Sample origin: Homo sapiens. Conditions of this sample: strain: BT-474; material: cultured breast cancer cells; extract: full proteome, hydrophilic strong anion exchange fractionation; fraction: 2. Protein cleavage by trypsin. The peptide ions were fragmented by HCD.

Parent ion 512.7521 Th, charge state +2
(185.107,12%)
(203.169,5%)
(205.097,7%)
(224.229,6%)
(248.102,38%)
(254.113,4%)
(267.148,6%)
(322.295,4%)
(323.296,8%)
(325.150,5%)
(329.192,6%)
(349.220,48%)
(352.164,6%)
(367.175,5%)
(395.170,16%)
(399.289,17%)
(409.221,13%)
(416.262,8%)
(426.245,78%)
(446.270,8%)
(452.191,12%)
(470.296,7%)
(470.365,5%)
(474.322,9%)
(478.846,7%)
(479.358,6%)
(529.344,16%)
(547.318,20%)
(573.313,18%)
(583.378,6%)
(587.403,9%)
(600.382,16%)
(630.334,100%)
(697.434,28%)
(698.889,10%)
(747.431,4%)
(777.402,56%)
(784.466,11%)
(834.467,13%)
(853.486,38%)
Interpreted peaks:
329.192,y3+
426.245,y4+
573.313,y5+
630.334,y6+
777.402,y7+
248.102,b2+
395.170,b3+
452.191,b4+
409.221,y4-NH3+
367.175,a3+
205.097,FG internal
352.164,FFG internal
Ranked matches:
1) (carb)-GFFGFPGPR, 99%
Modifications: carbamylation on the N-terminus
Chemical formula: C50H65N13O11
Calculated monoisotopic mass: 1023.4927 Da
Precursor error: -2.9 ppm
Share of listed intensity explained: 51%
Source protein: HCLS1-associated protein X-1 (HAX1, O00165)
Location: 9-17
Residues whose order the peaks leave open: G1-F2, G7-R9